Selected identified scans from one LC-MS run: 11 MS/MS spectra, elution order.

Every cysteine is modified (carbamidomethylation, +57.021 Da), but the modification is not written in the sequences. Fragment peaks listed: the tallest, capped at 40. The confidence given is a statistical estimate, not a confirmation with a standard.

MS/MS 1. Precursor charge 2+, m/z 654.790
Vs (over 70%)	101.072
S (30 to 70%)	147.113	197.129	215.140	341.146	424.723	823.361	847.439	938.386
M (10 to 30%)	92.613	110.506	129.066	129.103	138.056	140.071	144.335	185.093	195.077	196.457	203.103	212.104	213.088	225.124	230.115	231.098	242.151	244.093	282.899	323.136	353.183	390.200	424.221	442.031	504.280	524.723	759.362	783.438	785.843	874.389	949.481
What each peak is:
101.072: imm. Q
129.103: y1-H2O
147.113: y1
215.140: a2
225.124: b2-H2O
353.183: b3-H2O
390.200: y3
524.723: y9-H2O++
759.362: y7-CH4SO
823.361: y7
874.389: y8-CH4SO
938.386: y8
Ranked matches: {"ELQDGTQM(ox)NEK": "90%"}
Share of listed intensity explained: 36%; From protein: Cullin-2 (CUL2, A0A671YU05); Residues whose order the peaks leave open: E1-Q3, G5-M8, N9-E10

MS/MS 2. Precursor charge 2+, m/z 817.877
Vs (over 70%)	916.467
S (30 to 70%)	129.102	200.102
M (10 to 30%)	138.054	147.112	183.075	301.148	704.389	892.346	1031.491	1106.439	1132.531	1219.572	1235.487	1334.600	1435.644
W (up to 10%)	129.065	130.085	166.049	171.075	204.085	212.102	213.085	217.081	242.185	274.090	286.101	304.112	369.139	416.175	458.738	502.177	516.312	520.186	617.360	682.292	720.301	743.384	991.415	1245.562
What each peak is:
129.102: y1-H2O
130.085: y1-NH3
147.112: y1
682.292: y12++
720.301: y6
743.384: b7
892.346: y8
991.415: y9
1106.439: y10
1235.487: y11
Ranked matches: {"SALKEDVGDEGEEEK": "90%"}
Share of listed intensity explained: 21%; From protein: Cytoplasmic dynein 1 heavy chain 1 (DYNC1H1, A0A671V6I0); Residues whose order the peaks leave open: S1-L3, G8-D9, E10-E14

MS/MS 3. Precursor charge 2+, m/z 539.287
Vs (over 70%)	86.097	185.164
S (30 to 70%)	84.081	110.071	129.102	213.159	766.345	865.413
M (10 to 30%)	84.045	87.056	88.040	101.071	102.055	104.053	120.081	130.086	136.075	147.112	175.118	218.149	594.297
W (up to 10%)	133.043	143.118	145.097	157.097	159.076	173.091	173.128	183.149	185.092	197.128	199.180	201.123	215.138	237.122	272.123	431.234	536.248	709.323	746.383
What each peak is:
84.045: imm. Q-NH3
86.097: imm. L/I
88.040: imm. D
101.071: imm. Q
129.102: int. VG-CO
136.075: imm. Y
157.097: int. VG
175.118: y1
185.164: a2
213.159: b2
272.123: int. VGD
431.234: y4
594.297: y5
709.323: y6
766.345: y7
865.413: y8
Ranked matches: {"VLVGDYAQGR": "99%"}
Share of listed intensity explained: 64%; Residues whose order the peaks leave open: V1-L2, A7-G9

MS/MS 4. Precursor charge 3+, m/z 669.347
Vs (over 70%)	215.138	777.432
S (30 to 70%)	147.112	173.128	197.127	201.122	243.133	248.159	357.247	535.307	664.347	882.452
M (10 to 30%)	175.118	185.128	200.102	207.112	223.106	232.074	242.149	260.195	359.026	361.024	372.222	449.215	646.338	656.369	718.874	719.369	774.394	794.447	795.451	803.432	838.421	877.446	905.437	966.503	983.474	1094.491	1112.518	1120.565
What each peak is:
147.112: y1
173.128: int. SL-CO
185.128: int. LA
200.102: int. AQ
201.122: int. SL
215.138: a2
243.133: b2
248.159: y2
535.307: y5
646.338: y6-H2O
664.347: y6
718.874: y13++
719.369: y13++ isotope
774.394: y14-NH3++
777.432: y7
838.421: y15-NH3++
882.452: y16++
983.474: b9-H2O
1112.518: b10-H2O
1120.565: y10
Ranked matches: {"ELAQQSTKDEVIESSLTK": "90%"}
Share of listed intensity explained: 63%; From protein: Arf-GAP with coiled-coil, ANK repeat and PH domain-containing protein (ACAP2, A0A671Z3J4); Residues whose order the peaks leave open: E1-L2, A3-Q5, S6-K8, D9-V11, S14-L16

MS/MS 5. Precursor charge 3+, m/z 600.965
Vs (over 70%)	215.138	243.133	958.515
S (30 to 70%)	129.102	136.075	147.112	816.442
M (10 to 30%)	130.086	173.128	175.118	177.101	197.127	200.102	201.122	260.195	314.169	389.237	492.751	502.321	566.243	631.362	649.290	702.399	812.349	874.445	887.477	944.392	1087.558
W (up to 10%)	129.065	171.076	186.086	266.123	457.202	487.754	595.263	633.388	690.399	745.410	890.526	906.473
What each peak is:
129.065: b2
129.102: y1-H2O
130.086: y1-NH3
136.075: imm. Y
147.112: y1
260.195: y2
266.123: b3
566.243: b5
690.399: y6
906.473: y8
Ranked matches: {"GAHYHLTDSEETSILK": "90%"}
Share of listed intensity explained: 24%; From protein: Nuclear factor of kappa light polypeptide gene enhancer in B-cells 2 (p49/p100) (nfkb2, A0A671Y1G4); Residues whose order the peaks leave open: G1-A2, Y4-H5, L6-D8, S9-E10, E11-I14
Likely co-fragmented peptide: LEAANAELELK/2 at m/z 600.83, with b2 243.133, b3 314.169, y3 389.237, y4 502.321, y5 631.362, y6 702.399, y7 816.442, y8 887.477, y9 958.515, y10 1087.558

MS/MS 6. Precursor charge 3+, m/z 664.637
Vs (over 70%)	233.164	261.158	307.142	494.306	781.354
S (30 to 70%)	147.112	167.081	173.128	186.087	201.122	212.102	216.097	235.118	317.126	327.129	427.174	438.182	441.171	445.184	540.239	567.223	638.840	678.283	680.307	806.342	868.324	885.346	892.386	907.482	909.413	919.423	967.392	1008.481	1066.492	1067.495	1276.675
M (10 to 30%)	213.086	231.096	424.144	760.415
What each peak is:
147.112: y1
186.087: int. GQ
212.102: int. PN
307.142: y2
317.126: b3
327.129: int. PND
427.174: b4-H2O
438.182: y3
441.171: int. PNDN
445.184: b4
540.239: int. PNDNV
567.223: y4
680.307: y5
781.354: y6
868.324: b8-NH3
885.346: b8
892.386: y7-NH3
909.413: y7
967.392: b9-NH3
1008.481: y8
Ranked matches: {"QMGQPNDNVVQTLEMCK": "99%"}
Share of listed intensity explained: 55%; From protein: Desmoplakin b (LOC115591463, A0A671W225); Residues whose order the peaks leave open: Q1-G3, P5-N8

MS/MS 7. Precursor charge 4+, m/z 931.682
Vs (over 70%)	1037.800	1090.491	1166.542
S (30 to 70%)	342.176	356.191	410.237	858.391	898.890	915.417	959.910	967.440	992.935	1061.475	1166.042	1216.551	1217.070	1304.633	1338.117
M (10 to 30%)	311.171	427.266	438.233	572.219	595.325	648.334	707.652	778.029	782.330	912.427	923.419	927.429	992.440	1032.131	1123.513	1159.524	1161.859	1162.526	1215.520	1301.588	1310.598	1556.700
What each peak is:
342.176: int. GANV
356.191: b4
438.233: b5-NH3
595.325: y9++
707.652: y17+++
912.427: b10
927.429: p-NH3++++
992.440: y16++
992.935: y16++ isotope
1037.800: y26+++
1061.475: y27+++
1090.491: y28+++
1123.513: y29+++
1166.042: y19++
1166.542: y19++ isotope
1216.551: y20++
1338.117: y22++
Ranked matches: {"IGANVSAPDSHGWTPLHCSASCNDRPLCEFLVR": "90%"}
Share of listed intensity explained: 53%; From protein: Protein phosphatase 1, regulatory subunit 13 like (ppp1r13l, A0A671XLK4); Residues whose order the peaks leave open: I1-N4, P8-S10, G12-W13, P15-L16, C18-D24, R25-R33

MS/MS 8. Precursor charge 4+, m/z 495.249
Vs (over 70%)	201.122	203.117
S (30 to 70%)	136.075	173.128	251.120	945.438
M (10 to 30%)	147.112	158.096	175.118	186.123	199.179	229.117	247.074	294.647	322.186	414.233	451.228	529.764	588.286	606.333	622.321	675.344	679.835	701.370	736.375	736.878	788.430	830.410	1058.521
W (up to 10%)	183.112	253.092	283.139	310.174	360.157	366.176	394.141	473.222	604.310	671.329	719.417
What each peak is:
175.118: y1
251.120: a2
294.647: y4++
322.186: y2
360.157: int. MDI
394.141: b3
414.233: int. LDGK
451.228: y3
473.222: y7++
529.764: y8++
588.286: y4
622.321: y10++
679.835: y11++
701.370: y5
736.375: y12++
736.878: y12++ isotope
830.410: y6
945.438: y7
1058.521: y8
Ranked matches: {"FMDILDGKIDELHEFR": "99%"}
Share of listed intensity explained: 42%; From protein: Homer scaffold protein 2 (HOMER2, A0A671Y710); Residues whose order the peaks leave open: F1-D3, G7-K8

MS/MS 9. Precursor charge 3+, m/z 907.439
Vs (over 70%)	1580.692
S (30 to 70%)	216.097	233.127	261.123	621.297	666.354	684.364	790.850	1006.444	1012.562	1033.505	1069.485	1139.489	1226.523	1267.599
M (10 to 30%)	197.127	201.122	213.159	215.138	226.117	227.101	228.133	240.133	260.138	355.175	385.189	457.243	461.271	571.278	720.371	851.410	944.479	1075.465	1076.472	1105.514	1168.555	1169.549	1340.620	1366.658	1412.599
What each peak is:
197.127: int. PV
228.133: int. VGA
233.127: int. PY-CO
261.123: int. PY
355.175: int. PAW
457.243: int. PYPV
461.271: y5
571.278: b7
621.297: y6
666.354: b8-H2O
684.364: b8
720.371: y7
790.850: y14++
851.410: y8
944.479: b10
1139.489: y10
1226.523: y11
1412.599: y12
1580.692: y14
Ranked matches: {"QASVGAGIPYPVPAWSCQMVCGSGLK": "90%"}
Share of listed intensity explained: 57%; From protein: Acetyl-CoA acetyltransferase 2 (ACAT2, A0A671V3K3); Residues whose order the peaks leave open: Q1-G7, P9-Y10, P11-V12, P13-A14, C17-Q18, G22-K26

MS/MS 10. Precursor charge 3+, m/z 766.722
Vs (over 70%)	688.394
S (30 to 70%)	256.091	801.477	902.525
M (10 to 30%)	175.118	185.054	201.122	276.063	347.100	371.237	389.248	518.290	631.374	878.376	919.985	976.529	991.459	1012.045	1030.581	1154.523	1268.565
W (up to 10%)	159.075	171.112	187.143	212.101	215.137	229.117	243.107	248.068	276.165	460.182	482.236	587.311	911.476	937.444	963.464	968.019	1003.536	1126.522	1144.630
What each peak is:
171.112: int. LG
175.118: y1
187.143: int. TL-CO
201.122: int. DL-CO
215.137: int. TL
229.117: int. DL
243.107: int. NQ
248.068: a2
276.063: b2
276.165: y2
347.100: b3
371.237: y3-H2O
389.248: y3
460.182: b4
518.290: y4
631.374: y5
688.394: y6
801.477: y7
878.376: b7
902.525: y8
911.476: y15-NH3++
919.985: y15++
963.464: a8
968.019: y16-NH3++
976.529: y16++
991.459: b8
1003.536: y17-NH3++
1012.045: y17++
1030.581: y9
1126.522: a9
1144.630: y10
1154.523: b9
1268.565: b10
Ranked matches: {"DCAIFRDLYNQTLGLELTR": "99%"}
Share of listed intensity explained: 88%; From protein: Envoplakin-like (LOC115575925, A0A671U1W8); Residues whose order the peaks leave open: D1-C2, F5-D7

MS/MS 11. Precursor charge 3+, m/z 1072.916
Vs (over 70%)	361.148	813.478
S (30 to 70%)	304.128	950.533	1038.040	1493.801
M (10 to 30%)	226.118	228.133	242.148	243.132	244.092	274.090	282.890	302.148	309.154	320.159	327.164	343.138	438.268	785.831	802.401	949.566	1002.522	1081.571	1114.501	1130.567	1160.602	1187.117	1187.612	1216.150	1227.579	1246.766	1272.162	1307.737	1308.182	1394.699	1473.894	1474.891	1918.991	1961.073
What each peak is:
242.148: int. GLA
244.092: int. GEG
302.148: b3-H2O
320.159: b3
813.478: y7
950.533: y8
1081.571: y9
1130.567: y20++
1187.117: y21++
1187.612: y21++ isotope
1272.162: y23++
1307.737: y11
1493.801: y13
Ranked matches: {"AFTLGLAGLLGEGVYNFGELLMHPVLESLR": "90%"}
Share of listed intensity explained: 37%; From protein: 26S proteasome non-ATPase regulatory subunit 13 (PSMD13, A0A671WTY6); Residues whose order the peaks leave open: A1-T3, L4-A7, G8-L9, G11-F17, G18-E19, P24-R30

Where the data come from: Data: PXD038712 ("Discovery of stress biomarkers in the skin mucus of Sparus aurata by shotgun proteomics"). The biological source of the sample is Sparus aurata. The sample: material: skin mucus; treatment: hypoxia. Digestion enzyme: trypsin. Mass spectrometer used: Q Exactive.